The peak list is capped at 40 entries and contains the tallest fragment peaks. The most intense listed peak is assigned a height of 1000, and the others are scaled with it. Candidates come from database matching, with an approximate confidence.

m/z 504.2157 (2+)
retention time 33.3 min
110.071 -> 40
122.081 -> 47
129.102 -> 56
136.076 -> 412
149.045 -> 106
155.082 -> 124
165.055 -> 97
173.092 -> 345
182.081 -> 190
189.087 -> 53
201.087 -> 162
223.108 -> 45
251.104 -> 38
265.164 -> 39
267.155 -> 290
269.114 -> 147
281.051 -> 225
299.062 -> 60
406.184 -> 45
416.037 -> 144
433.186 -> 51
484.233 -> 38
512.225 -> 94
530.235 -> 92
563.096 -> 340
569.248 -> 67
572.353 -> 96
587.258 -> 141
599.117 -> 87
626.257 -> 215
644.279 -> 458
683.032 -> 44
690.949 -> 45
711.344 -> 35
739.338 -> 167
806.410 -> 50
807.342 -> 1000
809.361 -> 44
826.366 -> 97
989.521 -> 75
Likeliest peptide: AEYGGPHGGY
How sure: 99%
Modifications: none
Formula: C45H58N12O15
Precursor mass error: +2.4 ppm
Share of listed intensity explained: 51%
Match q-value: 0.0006
Protein match: Heterogeneous nuclear ribonucleoprotein L (HNRNPL, P14866)
Position in protein: 315-324
Identified fragments: 110.071 -> immonium H; 136.076 -> immonium Y; 155.082 -> internal GP; 173.092 -> a2; 182.081 -> y1; 201.087 -> b2; 433.186 -> y4; 530.235 -> y5; 587.258 -> y6; 644.279 -> y7; 807.342 -> y8

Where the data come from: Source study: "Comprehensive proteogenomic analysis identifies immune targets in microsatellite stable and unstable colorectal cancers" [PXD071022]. The sample analysed here came from Homo sapiens. Experimental condition: material: primary tumor tissue (sigmoid colon); clinical group: colon adenocarcinoma; extract: HLA class I peptides (W6/32 immunoprecipitation). Measurement was carried out with no protease digestion. These spectra were measured on Orbitrap Ascend.